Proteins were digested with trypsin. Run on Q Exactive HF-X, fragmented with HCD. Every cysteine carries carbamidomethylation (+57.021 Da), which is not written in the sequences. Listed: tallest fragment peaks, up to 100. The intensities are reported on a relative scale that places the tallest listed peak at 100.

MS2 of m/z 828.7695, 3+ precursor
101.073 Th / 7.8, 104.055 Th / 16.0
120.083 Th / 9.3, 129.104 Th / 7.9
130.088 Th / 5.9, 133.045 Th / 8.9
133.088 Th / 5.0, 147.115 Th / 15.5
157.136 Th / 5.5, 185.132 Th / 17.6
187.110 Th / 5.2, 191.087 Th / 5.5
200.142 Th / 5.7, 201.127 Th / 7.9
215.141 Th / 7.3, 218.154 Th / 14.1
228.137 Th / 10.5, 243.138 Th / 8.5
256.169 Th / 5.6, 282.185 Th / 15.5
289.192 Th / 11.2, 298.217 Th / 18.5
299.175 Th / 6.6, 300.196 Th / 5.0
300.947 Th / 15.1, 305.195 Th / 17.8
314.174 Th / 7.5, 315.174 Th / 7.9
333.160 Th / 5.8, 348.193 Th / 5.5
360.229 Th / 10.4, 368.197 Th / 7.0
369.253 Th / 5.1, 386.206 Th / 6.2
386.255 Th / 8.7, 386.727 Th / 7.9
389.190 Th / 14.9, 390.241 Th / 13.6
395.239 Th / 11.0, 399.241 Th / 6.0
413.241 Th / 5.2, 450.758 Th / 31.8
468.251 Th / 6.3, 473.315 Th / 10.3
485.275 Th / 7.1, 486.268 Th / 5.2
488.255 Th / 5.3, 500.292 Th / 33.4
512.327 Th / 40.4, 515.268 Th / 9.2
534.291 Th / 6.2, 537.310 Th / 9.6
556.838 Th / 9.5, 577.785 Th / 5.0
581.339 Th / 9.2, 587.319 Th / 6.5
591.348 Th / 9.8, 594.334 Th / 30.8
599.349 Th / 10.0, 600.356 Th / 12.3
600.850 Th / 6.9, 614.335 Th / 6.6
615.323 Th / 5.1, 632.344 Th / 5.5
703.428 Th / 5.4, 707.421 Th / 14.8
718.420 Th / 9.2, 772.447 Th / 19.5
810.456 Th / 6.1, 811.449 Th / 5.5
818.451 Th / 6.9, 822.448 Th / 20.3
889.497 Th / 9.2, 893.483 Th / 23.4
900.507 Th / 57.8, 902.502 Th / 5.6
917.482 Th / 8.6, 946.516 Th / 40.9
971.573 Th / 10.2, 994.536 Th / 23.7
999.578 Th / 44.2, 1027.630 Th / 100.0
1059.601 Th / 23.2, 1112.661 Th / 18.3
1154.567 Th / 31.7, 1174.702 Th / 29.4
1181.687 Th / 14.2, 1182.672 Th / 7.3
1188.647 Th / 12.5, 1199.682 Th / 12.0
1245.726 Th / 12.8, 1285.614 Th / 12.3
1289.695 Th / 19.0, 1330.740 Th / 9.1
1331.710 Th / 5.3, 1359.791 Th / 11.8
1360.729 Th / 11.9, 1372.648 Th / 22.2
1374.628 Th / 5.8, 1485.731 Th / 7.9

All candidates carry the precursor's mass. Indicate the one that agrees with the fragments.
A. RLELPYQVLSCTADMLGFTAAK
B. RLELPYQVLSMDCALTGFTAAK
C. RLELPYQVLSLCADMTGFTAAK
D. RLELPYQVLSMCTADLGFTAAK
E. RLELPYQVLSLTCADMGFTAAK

D, that is, RLELPYQVLSMCTADLGFTAAK. Matched b and y ions: 21 for A, 24 for B, 21 for C, 26 for D and 21 for E.

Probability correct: 99%
Peak labels:
imm(Q)	101.073
imm(M)	104.055
imm(F)	120.083
y1-H2O	129.104
y1-NH3	130.088
imm(C(cam))	133.045
y1	147.115
y4-NH3 2+	187.110
y2-H2O	200.142
y2-NH3	201.127
internal-LE-CO	215.141
y2	218.154
internal-QV	228.137
internal-LE	243.138
internal-VLS-H2O	282.185
y3	289.192
internal-VLS	300.196
b5 2+	305.195
b6 2+	386.727
internal-PYQ	389.190
y4	390.241
b3	399.241
b7 2+	450.758
internal-PYQV	488.255
b8 2+	500.292
b4	512.327
y5	537.310
b9 2+	556.838
y11 2+	577.785
b10-H2O 2+	591.348
y6	594.334
b10 2+	600.356
y7	707.421
b6	772.447
y8	822.448
y9	893.483
b7	900.507
y10	994.536
b8	999.578
b9	1112.661
y11	1154.567
b10-H2O	1181.687
b10-NH3	1182.672
y12	1285.614
b11	1330.740
y13	1372.648
y14	1485.731
Likely co-fragmented peptide: LALATELGADMVINVK, 2+, precursor 829.48. Ions: b2 185.132, b3 298.217, y3 360.229, b4 369.253, y4 473.315, b6 599.349, y6 703.428, y7 818.451, y8 889.497, y9 946.516, y10 1059.601, y11 1188.647, y12 1289.695, y13 1360.729